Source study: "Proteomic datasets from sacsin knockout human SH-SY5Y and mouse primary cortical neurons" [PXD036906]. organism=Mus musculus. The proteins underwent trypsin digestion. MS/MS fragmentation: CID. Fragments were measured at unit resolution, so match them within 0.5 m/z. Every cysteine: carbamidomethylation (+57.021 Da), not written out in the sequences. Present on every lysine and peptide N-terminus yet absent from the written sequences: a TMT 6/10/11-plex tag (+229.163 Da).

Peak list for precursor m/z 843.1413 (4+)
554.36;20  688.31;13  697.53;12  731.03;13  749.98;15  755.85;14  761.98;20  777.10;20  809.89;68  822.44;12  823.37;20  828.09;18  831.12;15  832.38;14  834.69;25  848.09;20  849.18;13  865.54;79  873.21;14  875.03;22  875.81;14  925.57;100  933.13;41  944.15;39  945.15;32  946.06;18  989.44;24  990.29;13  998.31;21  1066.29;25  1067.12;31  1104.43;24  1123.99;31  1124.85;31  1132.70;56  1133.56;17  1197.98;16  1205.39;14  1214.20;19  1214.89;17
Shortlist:
#1 LNDDWAYGNDLDARPWDFQAEECALR, probability 90%
Chemical formula: C145[13C]4H214N39[15N]O48S; Theoretical neutral mass: 3368.5359 Da; Error: +0.0 ppm; Bonds covered: 7 of 25; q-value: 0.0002; Order not fixed by the main ion series: L1-W5, Y7-D12, A13-W16, F18-Q19, E21-R26
Interpreted peaks:
mz,ion
777.10,y6+
848.09,y7+
849.18,y7+ M+1
873.21,b5+
875.03,y14++
944.15,b6+
1066.29,b16++
1123.99,b17++